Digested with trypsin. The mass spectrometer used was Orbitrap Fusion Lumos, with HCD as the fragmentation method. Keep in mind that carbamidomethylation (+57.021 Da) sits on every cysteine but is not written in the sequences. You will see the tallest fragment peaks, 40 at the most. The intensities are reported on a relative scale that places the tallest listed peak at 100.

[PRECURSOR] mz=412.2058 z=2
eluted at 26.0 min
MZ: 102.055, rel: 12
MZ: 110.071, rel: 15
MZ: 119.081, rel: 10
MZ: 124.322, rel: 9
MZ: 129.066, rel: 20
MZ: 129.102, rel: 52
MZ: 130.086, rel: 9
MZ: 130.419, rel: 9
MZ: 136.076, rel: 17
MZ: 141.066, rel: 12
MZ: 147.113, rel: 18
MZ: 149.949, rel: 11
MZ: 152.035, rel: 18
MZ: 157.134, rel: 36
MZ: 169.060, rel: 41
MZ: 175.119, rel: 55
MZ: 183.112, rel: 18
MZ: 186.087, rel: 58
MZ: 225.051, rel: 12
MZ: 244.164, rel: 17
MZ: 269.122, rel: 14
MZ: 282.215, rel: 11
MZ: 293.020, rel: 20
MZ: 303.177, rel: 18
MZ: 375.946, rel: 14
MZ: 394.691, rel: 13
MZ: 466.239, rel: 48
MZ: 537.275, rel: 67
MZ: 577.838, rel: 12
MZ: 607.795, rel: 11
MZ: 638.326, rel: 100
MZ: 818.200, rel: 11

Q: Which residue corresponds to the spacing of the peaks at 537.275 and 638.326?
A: The two peaks differ by 101.051; this matches threonine (T), residue mass 101.048.

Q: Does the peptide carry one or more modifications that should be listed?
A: No modifications to list.

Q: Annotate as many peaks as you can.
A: 175.119 (y1); 303.177 (y2); 466.239 (y3); 537.275 (y4); 638.326 (y5); 186.087 (b2); 169.060 (b2-NH3); 269.122 (b3-H2O); 136.076 (Imm-Y)

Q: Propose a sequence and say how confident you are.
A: GQTAYQR
Assignment confidence: near certain, 99%
Next best: nothing close